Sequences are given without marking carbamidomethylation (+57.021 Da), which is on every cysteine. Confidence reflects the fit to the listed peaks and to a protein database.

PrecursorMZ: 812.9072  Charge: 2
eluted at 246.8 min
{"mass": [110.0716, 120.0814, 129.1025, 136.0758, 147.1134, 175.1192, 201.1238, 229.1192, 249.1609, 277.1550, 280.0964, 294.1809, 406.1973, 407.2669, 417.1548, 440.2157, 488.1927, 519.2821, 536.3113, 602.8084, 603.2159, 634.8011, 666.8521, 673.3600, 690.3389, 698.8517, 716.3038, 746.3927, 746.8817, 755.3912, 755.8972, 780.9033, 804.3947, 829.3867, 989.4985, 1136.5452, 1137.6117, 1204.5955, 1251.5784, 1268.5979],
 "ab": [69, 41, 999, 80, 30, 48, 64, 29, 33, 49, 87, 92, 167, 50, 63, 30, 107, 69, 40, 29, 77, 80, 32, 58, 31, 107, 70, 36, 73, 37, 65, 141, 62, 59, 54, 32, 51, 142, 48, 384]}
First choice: DLKPENVLLDAHM[+15.9949]N
Estimated confidence: 0.99
PTMs: oxidation on M13
Bond coverage: 10 of 13
Order not shown by the fragments: P4-V7
Identified fragments:
110.0716 → imm. H
201.1238 → a2+
229.1192 → b2+
280.0964 → y2+
406.1973 → y7-H2O++
417.1548 → y3+
440.2157 → internal-PENV
488.1927 → y4+
603.2159 → y5+
634.8011 → y11++
666.8521 → y12-CH4SO++
673.3600 → b12++
690.3389 → y12-NH3++
698.8517 → y12++
716.3038 → y6+
746.3927 → y13-H2O++
746.8817 → b13++
755.3912 → y13++
755.8972 → y13++ M+1
780.9033 → precursor-CH4SO++
804.3947 → precursor-NH3++
829.3867 → y7+
1137.6117 → b10+
1204.5955 → y11-CH4SO+
1251.5784 → y11-NH3+
1268.5979 → y11+

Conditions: Source species: Homo sapiens. Kinases were enriched with multidrug inhibitor beads from human samples and analysed on a 2 m monolithic silica-C18 column to discover kinase peptides. The runs were used to build a reference spectral library for kinase detection by parallel reaction monitoring. Conditions of this sample: extract: multidrug inhibitor bead kinase enrichment; method: 2 m monolithic silica-C18 column, Q Exactive. Method used for fragmentation: HCD.